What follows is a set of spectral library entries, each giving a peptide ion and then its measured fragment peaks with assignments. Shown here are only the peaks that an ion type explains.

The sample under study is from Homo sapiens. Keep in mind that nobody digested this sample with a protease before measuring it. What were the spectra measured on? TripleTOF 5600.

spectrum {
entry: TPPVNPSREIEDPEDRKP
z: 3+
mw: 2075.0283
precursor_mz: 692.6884
#Peak m/z,int,Annotation
1877.972,999,y16
741.388,500,y6
939.472,307,y16++
1383.691,279,y11
1780.927,173,y15
626.318,169,y5-H2O
1681.836,135,y14
1664.802,128,y14-NH3
515.301,125,y4
644.348,125,y5
171.111,117,a2
400.266,114,y3
985.461,111,y8
881.948,108,y15-H2O++
841.407,106,y14++
1762.910,103,y15-H2O
1567.818,98,y13
1335.711,92,b12
1220.675,89,b11
}
Posterior probability: 99%